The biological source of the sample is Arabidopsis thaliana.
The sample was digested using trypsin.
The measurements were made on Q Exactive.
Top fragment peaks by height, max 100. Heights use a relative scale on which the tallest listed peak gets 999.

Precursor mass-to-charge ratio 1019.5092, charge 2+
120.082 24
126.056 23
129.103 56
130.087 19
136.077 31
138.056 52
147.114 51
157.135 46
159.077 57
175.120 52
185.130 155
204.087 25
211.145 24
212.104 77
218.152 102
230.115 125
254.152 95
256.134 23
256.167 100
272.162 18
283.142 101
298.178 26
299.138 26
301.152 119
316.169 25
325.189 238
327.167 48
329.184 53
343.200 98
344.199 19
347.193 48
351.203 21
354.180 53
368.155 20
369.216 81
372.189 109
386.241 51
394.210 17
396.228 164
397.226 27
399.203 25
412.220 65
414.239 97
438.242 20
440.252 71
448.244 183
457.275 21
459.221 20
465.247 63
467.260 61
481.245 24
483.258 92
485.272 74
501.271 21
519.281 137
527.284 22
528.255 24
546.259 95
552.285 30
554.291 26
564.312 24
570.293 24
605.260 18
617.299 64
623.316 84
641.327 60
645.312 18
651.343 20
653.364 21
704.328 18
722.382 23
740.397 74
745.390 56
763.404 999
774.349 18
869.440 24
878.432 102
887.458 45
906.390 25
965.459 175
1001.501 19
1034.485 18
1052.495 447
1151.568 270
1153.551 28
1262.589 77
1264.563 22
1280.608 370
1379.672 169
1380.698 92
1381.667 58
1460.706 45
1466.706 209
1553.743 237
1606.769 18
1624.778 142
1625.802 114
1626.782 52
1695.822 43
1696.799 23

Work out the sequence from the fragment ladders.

Charge 2+ and m/z 1019.5092 put the neutral mass of the precursor at 2037.004 Da.

Reading from the C-terminal end, the y series starts at water plus a proton (19.018):
y1 147.114: +128.096 = K
y2 218.152: +71.038 = A
y3 347.193: +129.041 = E
y4 448.244: +101.051 = T
y5 519.281: +71.037 = A
y7 763.404: +244.123 = perhaps F + P, or L/I + M (order unknown)
y8 878.432: +115.028 = D
y9 965.459: +87.027 = S
y10 1052.495: +87.036 = S
y11 1151.568: +99.073 = V
y12 1280.608: +129.040 = E
y13 1379.672: +99.064 = V
y14 1466.706: +87.034 = S
y15 1553.743: +87.037 = S
y16 1624.778: +71.035 = A
y17 1695.822: +71.044 = A
The gap from the last y ion to the whole peptide (MH+) is 342.19, which corresponds to perhaps R + W (order unknown)

b ladder, starting at 1.007 for a proton, read from the N-terminus:
b2 185.130: +184.123 = perhaps A + L/I (order unknown)
b3 256.167: +71.037 = A
b4 343.200: +87.033 = S
b5 414.239: +71.039 = A
b6 485.272: +71.033 = A
b(n) 887.458: +402.186 = a gap that this step does not resolve

Result: <184.123>ASAASSVEVSSD<244.123>ATEAK, incomplete where a mass is shown.

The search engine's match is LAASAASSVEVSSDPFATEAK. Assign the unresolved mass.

Gap 184.123 -> LA (184.121)
Gap 244.123 -> PF (244.121)
Its calculated mass is 2036.990 Da, and the precursor gives 2037.004.

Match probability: 99%
Fragment annotation:
| m/z | ion |
|---|---|
| 147.114 | y1 |
| 218.152 | y2 |
| 347.193 | y3 |
| 448.244 | y4 |
| 519.281 | y5 |
| 763.404 | y7 |
| 878.432 | y8 |
| 965.459 | y9 |
| 1052.495 | y10 |
| 1151.568 | y11 |
| 1280.608 | y12 |
| 1379.672 | y13 |
| 1466.706 | y14 |
| 1553.743 | y15 |
| 1624.778 | y16 |
| 1695.822 | y17 |
| 185.130 | b2 |
| 256.167 | b3 |
| 343.200 | b4 |
| 414.239 | b5 |
| 485.272 | b6 |
| 887.458 | b10 |
| 129.103 | y1-H2O |
| 130.087 | y1-NH3 |
| 329.184 | y3-H2O |
| 501.271 | y5-H2O |
| 745.390 | y7-H2O |
| 1034.485 | y10-H2O |
| 1262.589 | y12-H2O |
| 1606.769 | y16-H2O |
| 325.189 | b4-H2O |
| 396.228 | b5-H2O |
| 467.260 | b6-H2O |
| 554.291 | b7-H2O |
| 641.327 | b8-H2O |
| 740.397 | b9-H2O |
| 869.440 | b10-H2O |
| 157.135 | a2 |
| 386.241 | a5 |
| 159.077 | int AS |
| 212.104 | int AAS-H2O |
| 230.115 | int AAS |
| 301.152 | int AASA |
| 316.169 | int PFA |
| 546.259 | int PFATE |
| 617.299 | int PFATEA |
| 120.082 | F immonium |